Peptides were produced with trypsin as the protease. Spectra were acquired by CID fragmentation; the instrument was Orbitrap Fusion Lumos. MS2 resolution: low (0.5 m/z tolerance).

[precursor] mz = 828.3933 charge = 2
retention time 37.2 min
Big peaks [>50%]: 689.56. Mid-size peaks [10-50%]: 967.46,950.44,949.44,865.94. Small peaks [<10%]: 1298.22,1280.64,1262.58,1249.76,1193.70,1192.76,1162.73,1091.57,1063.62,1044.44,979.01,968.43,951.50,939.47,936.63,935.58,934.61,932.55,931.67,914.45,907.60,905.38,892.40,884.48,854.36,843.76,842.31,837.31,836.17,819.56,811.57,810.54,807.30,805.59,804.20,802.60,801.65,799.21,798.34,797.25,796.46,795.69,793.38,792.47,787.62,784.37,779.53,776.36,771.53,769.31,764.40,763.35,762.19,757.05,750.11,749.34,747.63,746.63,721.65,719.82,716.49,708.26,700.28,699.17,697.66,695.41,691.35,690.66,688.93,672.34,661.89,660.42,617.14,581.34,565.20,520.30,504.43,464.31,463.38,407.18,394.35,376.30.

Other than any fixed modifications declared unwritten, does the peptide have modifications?
Affirmative: carbamidomethylation on C6 and a TMT 6/10/11-plex tag on K12.

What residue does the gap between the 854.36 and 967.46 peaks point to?
Gap 113.10: leucine or isoleucine (L/I), residue mass 113.08.

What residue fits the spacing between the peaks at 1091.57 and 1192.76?
Gap: 101.19 | Match: threonine (T) | Residue mass: 101.05

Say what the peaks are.
376.30  y1
407.18  b3
463.38  y2
689.56  y4
690.66  y4 isotope
802.60  y5
819.56  prec-H2O++
854.36  b7
931.67  y6
939.47  a8
949.44  b8-H2O
950.44  b8-NH3
951.50  b8-NH3 isotope
967.46  b8
968.43  b8 isotope
1091.57  y7
1192.76  y8
1249.76  y9

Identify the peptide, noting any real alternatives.
NYEGTC[+57.0215]EIPESK[+229.1629], probability 0.99

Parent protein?
Nuclear factor of activated T-cells, cytoplasmic 3 (NFATC3, Q12968), residues 85 to 96.

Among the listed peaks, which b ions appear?
b3, b7 and b8.